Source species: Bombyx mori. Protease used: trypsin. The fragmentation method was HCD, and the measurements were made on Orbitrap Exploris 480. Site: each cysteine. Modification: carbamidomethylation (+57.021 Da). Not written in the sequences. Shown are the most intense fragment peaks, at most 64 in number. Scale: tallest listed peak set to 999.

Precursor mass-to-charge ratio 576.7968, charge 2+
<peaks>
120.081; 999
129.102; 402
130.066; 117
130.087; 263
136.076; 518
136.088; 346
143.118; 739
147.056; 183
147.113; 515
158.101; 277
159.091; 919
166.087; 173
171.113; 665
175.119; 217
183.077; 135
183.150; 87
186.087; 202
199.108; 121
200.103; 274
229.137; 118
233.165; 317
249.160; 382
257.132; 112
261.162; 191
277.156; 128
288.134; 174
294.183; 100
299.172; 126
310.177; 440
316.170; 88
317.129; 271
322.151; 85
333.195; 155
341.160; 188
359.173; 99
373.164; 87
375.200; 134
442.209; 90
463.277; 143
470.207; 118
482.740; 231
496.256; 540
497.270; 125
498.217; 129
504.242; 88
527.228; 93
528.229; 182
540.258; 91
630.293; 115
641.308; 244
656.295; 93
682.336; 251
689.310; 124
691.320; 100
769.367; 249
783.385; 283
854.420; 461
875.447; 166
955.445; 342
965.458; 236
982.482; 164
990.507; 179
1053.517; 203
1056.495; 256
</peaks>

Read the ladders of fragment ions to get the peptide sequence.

The precursor at m/z 576.7968 with charge 2+ has a neutral mass of 1151.579 Da.

y series read C-terminus first; origin at water plus a proton (19.018):
y1 147.113: +128.095 = K
y2 310.177: +163.064 = Y
y3 496.256: +186.079 = W
y4 682.336: +186.080 = W
y5 783.385: +101.049 = T
y6 854.420: +71.035 = A
y7 982.482: +128.062 = Q
y8 1053.517: +71.035 = A
Step from the final y ion to the whole peptide (MH+): 99.07 = V

Start at 1.007 (a proton) and follow the b series from the N-terminus:
b2 171.113: +170.106 = perhaps A + V, or G + L/I (order unknown)
b3 299.172: +128.059 = Q

Spectrum assigned to VAQATWWYK (calc. 1151.576 Da).

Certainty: 99%
Peak annotations: 159.091 imm W, 143.118 a2, 171.113 b2, 496.256 y3, 136.076 imm Y, 147.113 y1, 854.420 y6, 310.177 y2, 129.102 y1-H2O, 783.385 y5, 200.103 internal-AQ, 130.087 y1-NH3, 682.336 y4, 965.458 y7-NH3, 482.740 y7-H2O++, 1053.517 y8, 341.160 internal-ATW-H2O, 288.134 internal-TW, 982.482 y7, 299.172 b3, 359.173 internal-ATW, 373.164 internal-WW